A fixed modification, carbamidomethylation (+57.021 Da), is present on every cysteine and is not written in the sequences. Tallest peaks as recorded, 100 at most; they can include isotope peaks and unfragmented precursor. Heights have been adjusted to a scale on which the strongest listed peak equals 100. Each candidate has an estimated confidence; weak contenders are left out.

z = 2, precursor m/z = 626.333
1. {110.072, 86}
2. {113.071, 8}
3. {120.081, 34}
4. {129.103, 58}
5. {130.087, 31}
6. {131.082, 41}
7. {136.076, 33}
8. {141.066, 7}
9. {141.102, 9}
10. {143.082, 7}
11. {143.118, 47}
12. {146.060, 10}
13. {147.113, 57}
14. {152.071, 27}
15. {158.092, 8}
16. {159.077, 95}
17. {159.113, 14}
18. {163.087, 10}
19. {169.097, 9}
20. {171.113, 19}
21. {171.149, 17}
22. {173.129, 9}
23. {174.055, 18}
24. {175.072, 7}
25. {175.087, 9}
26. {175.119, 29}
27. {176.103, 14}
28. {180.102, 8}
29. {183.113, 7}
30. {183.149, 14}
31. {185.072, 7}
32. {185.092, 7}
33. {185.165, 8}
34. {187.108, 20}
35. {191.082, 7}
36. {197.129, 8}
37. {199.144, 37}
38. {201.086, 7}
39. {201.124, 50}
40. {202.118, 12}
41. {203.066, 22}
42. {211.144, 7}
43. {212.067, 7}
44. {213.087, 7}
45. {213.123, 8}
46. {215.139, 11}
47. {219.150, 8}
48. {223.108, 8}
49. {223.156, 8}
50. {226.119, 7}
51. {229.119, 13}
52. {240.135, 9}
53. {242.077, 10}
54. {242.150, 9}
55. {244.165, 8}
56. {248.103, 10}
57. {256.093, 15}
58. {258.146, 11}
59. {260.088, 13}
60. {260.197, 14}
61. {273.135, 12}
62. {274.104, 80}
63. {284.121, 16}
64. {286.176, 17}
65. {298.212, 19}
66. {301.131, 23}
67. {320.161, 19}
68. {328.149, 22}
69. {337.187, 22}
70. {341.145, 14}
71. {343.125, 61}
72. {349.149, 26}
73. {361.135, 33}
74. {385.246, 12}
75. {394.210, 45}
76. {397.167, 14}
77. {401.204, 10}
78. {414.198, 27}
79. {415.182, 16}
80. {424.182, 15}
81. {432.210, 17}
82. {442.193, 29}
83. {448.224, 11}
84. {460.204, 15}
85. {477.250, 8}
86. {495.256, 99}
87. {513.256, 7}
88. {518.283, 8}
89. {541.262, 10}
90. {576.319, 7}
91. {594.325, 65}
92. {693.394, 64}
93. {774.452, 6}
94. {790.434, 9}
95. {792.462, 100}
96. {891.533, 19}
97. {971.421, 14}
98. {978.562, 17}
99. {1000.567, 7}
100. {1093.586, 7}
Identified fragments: 129.10 = y1-H2O; 130.09 = y1-NH3; 131.08 = a2; 141.07 = b2-H2O; 147.11 = y1; 159.08 = b2; 159.11 = int(SV-CO); 169.10 = int(SV-H2O); 171.15 = int(VV-CO); 173.13 = int(VT-CO); 175.07 = int(DS-CO); 183.11 = int(VT-H2O); 187.11 = int(SV); 199.14 = int(VV); 201.12 = int(VT); 203.07 = int(DS); 240.14 = int(VTG-H2O); 242.08 = int(GDS-H2O); 248.10 = int(GW(+3.99)); 256.09 = b3-H2O; 258.15 = int(VTG); 260.09 = int(GDS); 274.10 = b3; 286.18 = int(SVV); 298.21 = int(VVV); 320.16 = y2-NH3; 337.19 = y2; 343.13 = b4-H2O; 349.15 = int(TGW(+3.99)); 361.14 = b4; 385.25 = int(SVVV); 394.21 = y3; 401.20 = int(DSVV); 432.21 = a5; 442.19 = b5-H2O; 460.20 = b5; 477.25 = y4-H2O; 495.26 = y4; 541.26 = b6-H2O; 576.32 = y5-H2O; 594.33 = y5; 693.39 = y6; 774.45 = y7-H2O; 792.46 = y7; 891.53 = y8; 978.56 = y9; 1093.59 = y10
Candidates, best first:
1. TGDSVVVVTGW(+3.99)K, probability 0.90
Modified residues: oxidation to kynurenine on W11 | Formula: C55H90N14O19 | Monoisotopic mass: 1250.6507 Da | Taxon: Spodoptera frugiperda | Order not shown by the fragments: T1-G2

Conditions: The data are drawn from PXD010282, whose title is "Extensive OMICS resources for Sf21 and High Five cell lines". Species listed for the study: Spodoptera frugiperda and Trichoplusia ni. Conditions of this sample: strain: Sf21; material: cells; extract: tryptic peptides, high pH reversed-phase prefractionated; method: MaxQuant Andromeda peak list, HCD FTMS. Digestion was done with trypsin. Note that fragments of known charge are reported as if singly charged.